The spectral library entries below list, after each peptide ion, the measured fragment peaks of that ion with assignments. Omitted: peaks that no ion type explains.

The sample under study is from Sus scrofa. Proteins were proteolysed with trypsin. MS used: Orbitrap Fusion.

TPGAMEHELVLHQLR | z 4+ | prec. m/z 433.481
171.112 : 23 a2; 175.118 : 18 y1; 199.107 : 8 b2; 226.118 : 10 int PGA; 277.163 : 36 y4 2+;
288.202 : 29 y2; 333.706 : 14 y5 2+; 362.657 : 6 b7 2+; 382.223 : 16 y9 3+; 383.237 : 9 y6 2+;
398.250 : 6 y3-H2O; 399.237 : 10 y3-NH3; 408.219 : 100 y14 4+; 408.469 : 100 y14 4+ 13C; 416.261 : 72 y3;
427.179 : 4 b8 2+; 439.783 : 11 y7 2+; 468.919 : 18 y11 3+; 479.259 : 4 int HELV; 483.723 : 5 b9 2+;
486.203 : 13 int PGAME; 492.598 : 18 y12 3+; 495.298 : 11 y8-H2O 2+; 504.303 : 14 y8 2+; 511.605 : 53 y13 3+;
511.939 : 64 y13 3+ 13C; 543.957 : 21 y14 3+; 553.321 : 80 y4; 572.833 : 34 y9 2+; 623.265 : 8 int PGAMEH;
628.350 : 10 y10-H2O 2+; 637.354 : 17 y10 2+; 666.404 : 61 y5; 702.875 : 18 y11 2+; 703.377 : 19 y11 2+ 13C;
765.473 : 33 y6; 766.904 : 24 y13 2+; 878.556 : 37 y7; 1007.598 : 23 y8
Estimated confidence: 0.99

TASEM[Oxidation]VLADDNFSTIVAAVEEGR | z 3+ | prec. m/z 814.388
173.091 : 2 b2; 175.118 : 2 y1; 185.164 : 2 int VL-CO; 187.144 : 3 int TI-CO; 213.158 : 3 int VL;
215.139 : 2 int TI; 232.139 : 9 y2; 242.149 : 2 int VAA; 345.104 : 3 int DDN; 361.183 : 12 y3;
364.117 : 3 int SEM[Oxidation]; 389.168 : 2 b4; 416.141 : 3 int ADDN; 463.188 : 4 int SEM[Oxidation]V; 490.226 : 22 y4;
492.172 : 3 int DDNF; 518.190 : 5 b5-H2O; 536.205 : 5 b5; 571.273 : 4 b6-CH4SO; 589.294 : 34 y5;
607.273 : 2 a6; 617.260 : 9 b6-H2O; 635.271 : 15 b6; 660.331 : 62 y6; 684.352 : 3 b7-CH4SO;
730.345 : 11 b7-H2O; 731.368 : 96 y7; 748.354 : 19 b7; 801.379 : 7 b8-H2O; 803.373 : 2 y15-NH3 2+;
819.392 : 13 b8; 830.437 : 100 y8; 934.417 : 6 b9; 943.521 : 23 y9; 1044.569 : 20 y10;
1049.453 : 6 b10; 1131.600 : 24 y11; 1145.475 : 4 b11-H2O; 1146.478 : 5 b11-H2O 13C; 1163.489 : 21 b11;
1292.545 : 2 b12-H2O; 1293.553 : 3 b12-H2O 13C; 1310.558 : 9 b12; 1379.574 : 3 b13-H2O; 1480.629 : 12 b14-H2O;
1498.642 : 3 b14
Estimated confidence: 0.99

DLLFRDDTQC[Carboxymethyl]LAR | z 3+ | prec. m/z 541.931
175.119 : 4 y1; 201.123 : 60 a2; 229.118 : 14 b2; 246.156 : 3 y2; 342.204 : 3 b3;
359.241 : 4 y3; 520.256 : 18 y4; 534.232 : 2 int FRDD; 568.262 : 6 y9 2+; 631.288 : 2 y5-NH3;
632.791 : 3 y10-H2O 2+; 641.796 : 50 y10 2+; 648.314 : 7 y5; 680.819 : 2 b11-H2O 2+; 689.330 : 5 y11-H2O 2+;
698.338 : 100 y11 2+; 749.362 : 5 y6; 864.391 : 2 y7; 875.424 : 3 b7; 958.460 : 2 b8-H2O;
976.473 : 2 b8; 979.415 : 2 y8
Estimated confidence: 0.99

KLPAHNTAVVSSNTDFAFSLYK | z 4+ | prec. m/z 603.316
310.177 : 29 y2; 417.235 : 27 b8 2+; 466.770 : 71 b9 2+; 474.259 : 13 b14 3+; 510.292 : 32 y4;
516.304 : 40 b10 2+; 550.815 : 14 b11-H2O 2+; 559.820 : 22 b11 2+; 599.065 : 14 p-NH3 4+; 657.361 : 93 y5;
660.363 : 12 b13 2+; 660.859 : 13 b13 2+ 13C; 728.399 : 100 y6; 759.879 : 17 b15-NH3 2+; 768.389 : 26 b15 2+;
768.898 : 33 b15 2+ 13C; 875.466 : 94 y7; 932.534 : 28 b9; 990.497 : 51 y8; 1031.594 : 22 b10;
1091.530 : 14 y9; 1092.543 : 17 y9 13C
Estimated confidence: 0.99

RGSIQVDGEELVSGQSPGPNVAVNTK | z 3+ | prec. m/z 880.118
186.089 : 3 int GQ; 187.109 : 4 int VS; 216.099 : 3 int QS; 248.162 : 4 y2; 273.122 : 9 int SGQ;
345.179 : 4 y3-NH3; 360.155 : 10 int SGQS; 362.207 : 17 y3; 366.181 : 5 int PGPN; 414.253 : 3 b4;
421.746 : 7 y8 2+; 461.277 : 9 y4; 465.251 : 10 int PGPNV; 471.740 : 5 b9 2+; 498.783 : 30 y10 2+;
532.316 : 18 y5; 536.268 : 20 b10 2+; 542.306 : 16 b5; 592.804 : 10 b11 2+; 597.319 : 2 y12-H2O 2+;
631.384 : 5 y6; 641.379 : 10 b6; 685.855 : 4 b13 2+; 756.409 : 20 b7; 812.906 : 4 b16-H2O 2+;
821.918 : 7 b16 2+; 842.475 : 12 y8; 899.503 : 16 y9; 942.474 : 20 b9; 978.540 : 5 y10-H2O;
979.522 : 7 y10-NH3; 996.558 : 100 y10; 1043.519 : 4 a10; 1065.590 : 3 y11-H2O; 1071.520 : 64 b10;
1083.589 : 26 y11; 1156.600 : 6 a11; 1184.604 : 47 b11; 1194.618 : 5 y12-NH3; 1251.658 : 3 y13-NH3;
1255.675 : 10 a12; 1268.667 : 12 y13; 1283.674 : 38 b12; 1338.688 : 6 y14-NH3; 1352.687 : 4 b13-H2O;
1355.705 : 19 y14; 1370.706 : 10 b13; 1427.726 : 10 b14; 1454.772 : 3 y15; 1555.788 : 9 b15;
1624.801 : 4 b16-H2O; 1625.810 : 5 b16-H2O 13C; 1642.829 : 10 b16
Estimated confidence: 0.99